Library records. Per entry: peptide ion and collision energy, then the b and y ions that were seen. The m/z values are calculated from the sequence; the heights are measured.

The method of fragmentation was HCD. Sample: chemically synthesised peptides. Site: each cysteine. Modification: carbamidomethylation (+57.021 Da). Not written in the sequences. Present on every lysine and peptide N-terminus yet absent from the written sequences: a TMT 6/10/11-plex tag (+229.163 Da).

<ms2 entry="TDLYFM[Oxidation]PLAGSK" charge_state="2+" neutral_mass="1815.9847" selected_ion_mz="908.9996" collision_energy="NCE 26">
<mz_values>331.218 376.276 446.245 463.308 520.329 559.329 591.366 704.450 722.392 801.503 869.461 948.539 1016.496 1095.607 1226.633 1258.670 1297.670 1371.754 1441.724 1486.781</mz_values>
<intensity_values>13.79 20.69 79.30 10.35 41.38 37.94 27.59 3.45 48.27 100.00 48.27 20.69 44.82 17.24 6.90 10.35 10.35 13.79 3.45 3.45</intensity_values>
<ion>"b1" "y1" "b2" "y2" "y3" "b3" "y4" "y5" "b4" "y6" "b5" "y7" "b6" "y8" "b8" "y9" "b9" "y10" "b11" "y11"</ion>
</ms2>

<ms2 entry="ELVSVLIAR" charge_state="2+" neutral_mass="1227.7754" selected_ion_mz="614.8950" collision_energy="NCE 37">
<mz_values>175.119 246.156 359.213 472.297 571.365 658.397 757.466 870.577 983.634 1054.671</mz_values>
<intensity_values>66.02 7.00 29.00 23.00 25.00 50.98 77.98 100.00 17.00 12.00</intensity_values>
<ion>"y1" "y2" "b1" "b2" "b3" "b4" "b5" "y8" "b7" "b8"</ion>
</ms2>

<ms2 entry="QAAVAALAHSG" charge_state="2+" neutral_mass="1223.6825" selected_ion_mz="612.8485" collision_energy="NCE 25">
<mz_values>300.130 358.229 371.167 429.266 484.251 500.303 531.817 555.289 575.333 599.371 626.326 670.409 741.446 854.530 925.567</mz_values>
<intensity_values>54.00 4.00 18.01 2.00 6.00 6.00 96.00 3.00 100.00 8.00 2.00 7.00 23.00 26.00 72.02</intensity_values>
<ion>"y3" "b1" "y4" "b2" "y5" "b3" "b9++" "y6" "b10++" "b4" "y7" "b5" "b6" "b7" "b8"</ion>
</ms2>

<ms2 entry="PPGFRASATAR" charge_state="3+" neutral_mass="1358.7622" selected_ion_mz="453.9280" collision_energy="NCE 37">
<mz_values>175.119 246.156 327.223 347.204 392.737 418.241 428.256 468.754 471.772 481.297 505.273 507.290 517.281 557.814 576.310 628.366 1033.554</mz_values>
<intensity_values>100.00 5.00 7.00 13.00 15.00 18.01 3.00 4.00 10.00 70.02 46.00 22.00 27.00 37.99 71.00 27.00 8.00</intensity_values>
<ion>"y1" "y2" "b1" "y3" "b5++" "y4" "b6++" "y9++" "b7++" "b3" "y5" "b8++" "y10++" "b9++" "y6" "b4" "y10"</ion>
</ms2>